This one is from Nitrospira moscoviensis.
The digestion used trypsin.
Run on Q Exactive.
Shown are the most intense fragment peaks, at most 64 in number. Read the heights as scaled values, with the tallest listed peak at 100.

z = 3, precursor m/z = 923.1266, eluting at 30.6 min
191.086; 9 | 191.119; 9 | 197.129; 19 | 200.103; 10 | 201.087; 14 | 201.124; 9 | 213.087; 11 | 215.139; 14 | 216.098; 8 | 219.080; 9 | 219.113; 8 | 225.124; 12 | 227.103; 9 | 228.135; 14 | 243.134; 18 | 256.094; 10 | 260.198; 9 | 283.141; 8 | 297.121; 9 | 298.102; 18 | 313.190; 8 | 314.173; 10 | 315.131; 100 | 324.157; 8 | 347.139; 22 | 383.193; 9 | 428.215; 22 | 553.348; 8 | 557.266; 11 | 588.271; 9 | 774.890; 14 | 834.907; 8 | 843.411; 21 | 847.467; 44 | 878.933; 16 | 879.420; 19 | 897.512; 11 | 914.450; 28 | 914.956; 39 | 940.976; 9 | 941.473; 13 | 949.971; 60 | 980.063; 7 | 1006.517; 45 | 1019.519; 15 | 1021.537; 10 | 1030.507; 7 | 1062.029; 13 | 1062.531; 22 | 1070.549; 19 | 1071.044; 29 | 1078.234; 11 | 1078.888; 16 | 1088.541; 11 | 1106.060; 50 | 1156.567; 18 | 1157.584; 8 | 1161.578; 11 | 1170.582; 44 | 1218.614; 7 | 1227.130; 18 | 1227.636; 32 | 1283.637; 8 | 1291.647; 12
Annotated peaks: 774.890 y15^2, 843.411 y16^2 +H, 878.933 y17^2 +A, 914.450 y18^2 +A, 949.971 y19^2 +A, 1006.517 y20^2 +L, 1070.549 y21^2 +Q, 1106.060 y22^2 +A, 1170.582 y23^2 +E, 1227.130 y24^2 +L, 1291.647 y25^2 +E, 315.131 b3 +NAE, 428.215 b4 +L, 557.266 b5 +E, 1161.578 b24^2, 1157.584 y11-NH3, 834.907 y16-NH3^2, 940.976 y19-H2O^2, 941.473 y19-NH3^2, 1062.029 y21-NH3^2, 1218.614 y24-NH3^2, 297.121 b3-H2O, 298.102 b3-NH3, 1088.541 b23-NH3^2, 197.129 internal LT-H2O, 200.103 internal AQ, 201.087 internal AE, 215.139 internal LT, 216.098 internal ASG, 225.124 internal EL-H2O, 243.134 internal EL, 313.190 internal AQL, 314.173 internal AEL, 914.956 y18^2+i, 1062.531 y21-NH3^2+i, 1071.044 y21^2+i, 1227.636 y24^2+i
Hits: {"NAELEAQLAAAHSEASGLLTASGERDR": 0.90}
Calculated mass: 2766.3533 Da
Mass error: +1.7 ppm
Share of listed intensity explained: 71%
Species: Nitrospira moscoviensis
Measured neutral mass: 2766.358 Da
Order not fixed by the main ion series: N1-A2, S13-E24, R25-R27